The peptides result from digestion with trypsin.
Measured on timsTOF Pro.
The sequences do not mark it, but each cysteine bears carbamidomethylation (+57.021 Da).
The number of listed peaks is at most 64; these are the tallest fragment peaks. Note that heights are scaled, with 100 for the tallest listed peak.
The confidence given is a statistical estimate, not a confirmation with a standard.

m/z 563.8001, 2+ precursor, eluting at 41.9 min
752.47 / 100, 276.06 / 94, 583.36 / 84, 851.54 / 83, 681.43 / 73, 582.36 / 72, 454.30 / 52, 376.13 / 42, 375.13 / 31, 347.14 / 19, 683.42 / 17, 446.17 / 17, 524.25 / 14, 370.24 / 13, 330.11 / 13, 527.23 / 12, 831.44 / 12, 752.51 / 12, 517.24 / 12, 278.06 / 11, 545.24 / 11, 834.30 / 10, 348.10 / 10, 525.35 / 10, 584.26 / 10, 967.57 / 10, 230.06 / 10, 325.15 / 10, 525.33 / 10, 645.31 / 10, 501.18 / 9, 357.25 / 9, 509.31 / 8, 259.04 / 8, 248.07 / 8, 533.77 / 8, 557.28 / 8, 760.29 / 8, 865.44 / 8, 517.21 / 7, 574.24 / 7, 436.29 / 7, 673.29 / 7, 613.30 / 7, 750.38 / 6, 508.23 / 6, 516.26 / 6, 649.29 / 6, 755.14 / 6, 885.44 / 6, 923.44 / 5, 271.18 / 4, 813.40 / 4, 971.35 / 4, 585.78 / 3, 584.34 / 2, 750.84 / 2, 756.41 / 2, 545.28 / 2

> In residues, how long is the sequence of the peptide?
The peptide is 11 residues long.

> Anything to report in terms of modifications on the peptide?
Negative.

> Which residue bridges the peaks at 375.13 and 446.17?
The match is alanine (A): gap 71.04, residue mass 71.04.

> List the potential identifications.
CDVAVGAPLPK [0.99]

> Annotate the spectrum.
752.47 = y8; 276.06 = b2; 851.54 = y9; 681.43 = y7; 582.36 = y6; 454.30 = y4; 375.13 = b3; 347.14 = a3; 446.17 = b4; 527.23 = b5-H2O; 545.24 = b5; 525.35 = y5; 584.26 = b6-H2O; 357.25 = y3; 248.07 = a2; 436.29 = y4-H2O; 673.29 = b7